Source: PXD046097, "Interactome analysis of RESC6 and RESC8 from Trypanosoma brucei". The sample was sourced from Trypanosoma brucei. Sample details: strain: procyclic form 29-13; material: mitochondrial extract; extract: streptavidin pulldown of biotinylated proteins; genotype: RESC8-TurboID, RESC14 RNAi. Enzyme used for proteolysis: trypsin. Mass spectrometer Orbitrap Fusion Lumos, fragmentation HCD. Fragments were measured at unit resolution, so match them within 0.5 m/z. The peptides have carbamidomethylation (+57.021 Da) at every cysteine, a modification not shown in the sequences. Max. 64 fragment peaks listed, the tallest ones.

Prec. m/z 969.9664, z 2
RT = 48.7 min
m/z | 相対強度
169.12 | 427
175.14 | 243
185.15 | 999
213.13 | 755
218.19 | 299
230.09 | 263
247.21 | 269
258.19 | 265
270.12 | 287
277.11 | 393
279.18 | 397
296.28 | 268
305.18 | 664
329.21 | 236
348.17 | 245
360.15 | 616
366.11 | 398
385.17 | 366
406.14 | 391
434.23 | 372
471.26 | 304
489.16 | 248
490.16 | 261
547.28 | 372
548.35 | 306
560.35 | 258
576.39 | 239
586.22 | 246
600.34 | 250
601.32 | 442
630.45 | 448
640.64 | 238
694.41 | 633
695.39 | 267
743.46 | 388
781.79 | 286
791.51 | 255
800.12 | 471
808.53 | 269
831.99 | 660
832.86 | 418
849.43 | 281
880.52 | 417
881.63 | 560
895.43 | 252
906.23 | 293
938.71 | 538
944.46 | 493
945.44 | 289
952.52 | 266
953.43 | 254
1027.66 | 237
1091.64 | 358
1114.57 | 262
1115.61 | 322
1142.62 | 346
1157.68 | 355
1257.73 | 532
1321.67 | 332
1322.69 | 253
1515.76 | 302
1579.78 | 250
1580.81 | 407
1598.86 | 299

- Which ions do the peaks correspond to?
  185.15 -> a2, 213.13 -> b2, 218.19 -> y2, 305.18 -> y3, 360.15 -> b3, 434.23 -> y4, 471.26 -> b4-H2O, 489.16 -> b4, 547.28 -> y5, 600.34 -> b5-H2O, 694.41 -> y6, 695.39 -> y6 13C, 944.46 -> y8, 945.44 -> y8 13C, 1091.64 -> y9, 1114.57 -> b9-H2O, 1321.67 -> y11, 1322.69 -> y11 13C, 1579.78 -> y13

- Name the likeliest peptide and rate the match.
  IVM(+15.99)EETEFHLM(+15.99)LESAK
Conf.: 99%

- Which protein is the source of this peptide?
  3-methylcrotonyl-CoA carboxylase, putative (Tb08.10K10.840, Q57YQ4), residues 180 to 195.